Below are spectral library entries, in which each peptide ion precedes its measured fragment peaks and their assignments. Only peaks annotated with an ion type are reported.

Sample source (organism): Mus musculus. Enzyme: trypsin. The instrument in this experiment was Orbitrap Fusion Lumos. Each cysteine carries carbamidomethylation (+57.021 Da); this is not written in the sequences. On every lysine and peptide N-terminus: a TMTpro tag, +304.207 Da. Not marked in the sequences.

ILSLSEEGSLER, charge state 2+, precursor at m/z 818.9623
102.0553 11.45 (imm E), 158.0932 9.50 (y1-NH3)
175.1197 100.00 (y1), 287.1383 11.62 (y2-NH3)
305.2151 51.68 (intact tag), 390.3047 41.74 (a1)
418.3010 77.43 (b1), 531.3848 26.47 (b2)
561.2998 65.82 (y5), 618.4193 28.25 (b3)
690.3394 29.84 (y6), 731.4971 11.84 (b4)
906.4268 15.57 (y8), 907.4241 17.18 (y8 isotope)
1106.5387 16.04 (y10), 1219.6128 22.63 (y11)
Certainty: high

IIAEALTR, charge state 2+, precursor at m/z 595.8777
102.0556 15.34 (imm E), 158.0933 20.89 (y1-NH3)
175.1198 100.00 (y1), 259.1420 37.97 (y2-NH3)
305.2158 35.89 (intact tag), 314.1721 14.87 (int IAE)
385.2107 21.60 (int IAEA), 390.3061 21.97 (a1)
418.3015 51.35 (b1), 460.2903 85.37 (y4)
531.3874 35.32 (b2), 602.4246 36.40 (b3)
660.3671 28.74 (y6), 731.4651 79.33 (b4)
773.4583 43.79 (y7), 802.5053 52.87 (b5)
915.5856 17.77 (b6)
Certainty: high

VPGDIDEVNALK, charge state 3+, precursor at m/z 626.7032
102.0553 12.21 (imm E), 158.0936 5.69 (int NA-CO)
186.0886 3.63 (int NA), 201.1252 4.50 (int DI-CO)
214.1198 5.66 (int VN), 229.1196 7.90 (int DI)
245.0771 17.49 (int DE), 270.1097 15.04 (int PGD)
305.2149 18.32 (intact tag), 376.2943 14.34 (a1)
404.2849 100.00 (b1), 451.3214 53.32 (y1)
498.2214 33.54 (int PGDID), 558.3604 4.61 (b3)
564.4071 27.76 (y2), 635.4408 12.50 (y3)
673.3861 70.80 (b4), 732.4500 3.73 (y4-NH3)
749.4920 18.14 (y4), 786.4681 13.85 (b5)
901.4953 19.78 (b6), 1030.5387 17.04 (b7)
Certainty: high